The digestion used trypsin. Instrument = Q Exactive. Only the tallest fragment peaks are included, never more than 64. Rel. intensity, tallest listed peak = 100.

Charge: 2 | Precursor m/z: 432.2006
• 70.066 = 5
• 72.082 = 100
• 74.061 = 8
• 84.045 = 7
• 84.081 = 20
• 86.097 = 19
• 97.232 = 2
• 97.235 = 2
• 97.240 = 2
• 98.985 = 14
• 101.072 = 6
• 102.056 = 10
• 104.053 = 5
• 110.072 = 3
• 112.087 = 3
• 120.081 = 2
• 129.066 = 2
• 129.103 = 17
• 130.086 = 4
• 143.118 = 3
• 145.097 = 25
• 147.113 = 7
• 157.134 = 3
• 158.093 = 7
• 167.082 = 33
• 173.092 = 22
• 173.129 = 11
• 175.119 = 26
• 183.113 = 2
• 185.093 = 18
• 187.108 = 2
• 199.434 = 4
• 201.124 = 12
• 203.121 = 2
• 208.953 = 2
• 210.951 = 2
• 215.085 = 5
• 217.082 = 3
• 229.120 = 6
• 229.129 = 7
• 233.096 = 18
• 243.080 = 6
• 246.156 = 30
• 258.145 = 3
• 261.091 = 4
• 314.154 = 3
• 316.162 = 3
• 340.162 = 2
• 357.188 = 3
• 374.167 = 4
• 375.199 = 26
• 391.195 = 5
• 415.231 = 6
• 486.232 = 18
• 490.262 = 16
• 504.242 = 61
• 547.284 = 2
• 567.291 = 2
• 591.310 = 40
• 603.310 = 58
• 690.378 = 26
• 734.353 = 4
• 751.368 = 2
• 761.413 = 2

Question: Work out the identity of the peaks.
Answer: 175.12 is y1 +R, 246.16 is y2 +A, 375.20 is y3 +E, 504.24 is y4 +E, 603.31 is y5 +V, 734.35 is y6 +M, 261.09 is b2 +EM, 158.09 is y1-NH3, 229.13 is y2-NH3, 357.19 is y3-H2O, 486.23 is y4-H2O, 243.08 is b2-H2O, 102.06 is a1, 233.10 is a2, 201.12 is int. VE-CO, 229.12 is int. VE, 72.08 is immonium V, 84.05 is immonium E-H2O, 104.05 is immonium M, 112.09 is immonium R-NH3

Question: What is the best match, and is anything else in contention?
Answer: EMVEEAR
Confidence: very strong

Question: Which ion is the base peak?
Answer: m/z 72.082 corresponds to immonium V, i.e. the immonium ion of valine.

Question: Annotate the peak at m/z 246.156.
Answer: The ion at m/z 246.156 is y2, corresponding to the last 2 residues (AR), charge 1+.